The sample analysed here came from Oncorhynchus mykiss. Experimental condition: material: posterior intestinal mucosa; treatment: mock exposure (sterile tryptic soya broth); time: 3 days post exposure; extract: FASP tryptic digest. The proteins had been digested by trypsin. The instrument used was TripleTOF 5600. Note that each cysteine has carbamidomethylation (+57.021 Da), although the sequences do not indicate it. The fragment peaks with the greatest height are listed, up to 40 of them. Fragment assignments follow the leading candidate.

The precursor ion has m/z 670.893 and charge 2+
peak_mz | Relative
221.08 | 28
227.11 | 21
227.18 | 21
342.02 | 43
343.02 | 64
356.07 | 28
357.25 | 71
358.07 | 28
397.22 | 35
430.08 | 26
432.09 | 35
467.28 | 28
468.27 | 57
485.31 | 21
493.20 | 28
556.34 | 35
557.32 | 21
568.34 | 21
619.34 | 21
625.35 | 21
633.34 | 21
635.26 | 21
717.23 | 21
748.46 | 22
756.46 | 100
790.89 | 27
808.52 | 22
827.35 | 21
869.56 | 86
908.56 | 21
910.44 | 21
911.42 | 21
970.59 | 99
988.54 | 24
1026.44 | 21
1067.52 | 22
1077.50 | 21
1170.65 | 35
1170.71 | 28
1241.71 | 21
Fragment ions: 357.25 [y3], 485.31 [y4], 556.34 [y5], 756.46 [y7], 970.59 [y9], 1241.71 [y12], 468.27 [y4-NH3]
Rank 1: VAAETLSLAQPLK 0.99
Elemental formula: C60H105N15O19 | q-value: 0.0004 | Measured neutral mass: 1339.771 Da | Residues the ladder does not order: A2-E4, T5-L6, S7-L8, P11-K13